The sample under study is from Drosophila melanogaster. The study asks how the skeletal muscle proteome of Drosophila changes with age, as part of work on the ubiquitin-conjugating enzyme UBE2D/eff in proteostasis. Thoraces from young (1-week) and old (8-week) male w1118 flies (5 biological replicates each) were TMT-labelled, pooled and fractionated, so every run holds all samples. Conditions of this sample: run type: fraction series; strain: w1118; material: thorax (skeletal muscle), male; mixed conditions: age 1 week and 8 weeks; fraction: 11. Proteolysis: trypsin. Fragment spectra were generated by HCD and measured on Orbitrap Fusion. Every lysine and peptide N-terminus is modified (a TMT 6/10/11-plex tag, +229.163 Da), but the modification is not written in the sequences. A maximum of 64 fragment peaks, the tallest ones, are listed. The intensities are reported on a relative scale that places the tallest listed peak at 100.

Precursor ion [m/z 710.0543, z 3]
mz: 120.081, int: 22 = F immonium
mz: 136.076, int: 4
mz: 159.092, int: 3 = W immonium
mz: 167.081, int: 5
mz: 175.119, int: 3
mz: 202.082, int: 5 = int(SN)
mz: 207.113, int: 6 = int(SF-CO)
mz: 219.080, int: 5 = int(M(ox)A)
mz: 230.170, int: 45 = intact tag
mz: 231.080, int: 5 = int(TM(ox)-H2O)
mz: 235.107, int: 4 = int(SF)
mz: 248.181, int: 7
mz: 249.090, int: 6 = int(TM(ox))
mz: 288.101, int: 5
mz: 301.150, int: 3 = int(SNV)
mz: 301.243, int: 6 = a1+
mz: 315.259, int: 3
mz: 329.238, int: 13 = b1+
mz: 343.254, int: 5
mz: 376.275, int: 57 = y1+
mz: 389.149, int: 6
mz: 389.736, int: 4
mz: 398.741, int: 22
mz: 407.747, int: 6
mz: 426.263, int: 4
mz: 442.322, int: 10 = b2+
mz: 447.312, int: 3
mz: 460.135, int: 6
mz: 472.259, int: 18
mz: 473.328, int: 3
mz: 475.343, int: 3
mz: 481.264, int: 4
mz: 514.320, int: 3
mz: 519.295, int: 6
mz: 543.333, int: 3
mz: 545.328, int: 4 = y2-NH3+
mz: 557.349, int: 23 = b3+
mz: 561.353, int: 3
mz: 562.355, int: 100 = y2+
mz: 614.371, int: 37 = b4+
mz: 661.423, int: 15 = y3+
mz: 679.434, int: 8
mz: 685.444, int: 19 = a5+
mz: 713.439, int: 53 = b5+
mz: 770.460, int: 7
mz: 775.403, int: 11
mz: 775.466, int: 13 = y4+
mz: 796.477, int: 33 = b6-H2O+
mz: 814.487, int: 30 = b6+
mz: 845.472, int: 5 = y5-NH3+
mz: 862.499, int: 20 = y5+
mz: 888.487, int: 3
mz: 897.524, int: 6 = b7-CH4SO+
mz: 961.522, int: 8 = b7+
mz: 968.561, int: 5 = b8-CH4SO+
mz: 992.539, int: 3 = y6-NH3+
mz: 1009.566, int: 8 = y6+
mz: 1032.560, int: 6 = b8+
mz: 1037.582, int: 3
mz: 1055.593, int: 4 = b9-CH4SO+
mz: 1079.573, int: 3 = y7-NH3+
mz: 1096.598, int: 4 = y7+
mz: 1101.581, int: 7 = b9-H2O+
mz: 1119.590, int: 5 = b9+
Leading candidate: VIDGVTM(ox)ASFSNVWK
Estimated probability: 99%
Close rivals: none found
Precursor error: -1.4 ppm | Bond coverage: 14 of 14 | Order not shown by the fragments: none